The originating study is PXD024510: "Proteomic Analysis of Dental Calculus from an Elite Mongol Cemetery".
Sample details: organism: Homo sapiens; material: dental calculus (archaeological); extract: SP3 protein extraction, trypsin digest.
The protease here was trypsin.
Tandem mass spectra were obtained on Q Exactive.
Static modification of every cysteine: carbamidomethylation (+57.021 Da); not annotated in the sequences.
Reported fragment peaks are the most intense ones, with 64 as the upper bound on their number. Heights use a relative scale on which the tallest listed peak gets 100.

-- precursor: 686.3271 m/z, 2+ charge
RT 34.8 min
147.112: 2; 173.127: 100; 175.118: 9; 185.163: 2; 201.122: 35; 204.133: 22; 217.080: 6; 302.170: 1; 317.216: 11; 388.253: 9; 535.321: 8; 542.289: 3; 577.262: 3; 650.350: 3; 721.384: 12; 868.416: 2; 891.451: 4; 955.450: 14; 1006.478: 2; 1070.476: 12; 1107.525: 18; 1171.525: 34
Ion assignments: 147.112: y1 | 173.127: a2 | 201.122: b2 | 204.133: y2 | 217.080: int(TD) | 302.170: b3 | 317.216: y3 | 388.253: y4 | 535.321: y5 | 577.262: y11-H2O 2+ | 650.350: y6 | 721.384: y7 | 868.416: y8 | 891.451: y9-CH4SO | 955.450: y9 | 1006.478: y10-CH4SO | 1070.476: y10 | 1107.525: y11-CH4SO | 1171.525: y11
Possible peptides:
  TVTDSM(+15.99)ADFALGK (confident, 99%)
Modifications: oxidation on M6
Monoisotopic mass: 1370.6388 Da
Mass error: +0.6 ppm
Share of listed intensity explained: 96%
Cleavages seen: 11 of 12
Precursor neutral mass: 1370.640 Da
Order not fixed by the main ion series: T1-V2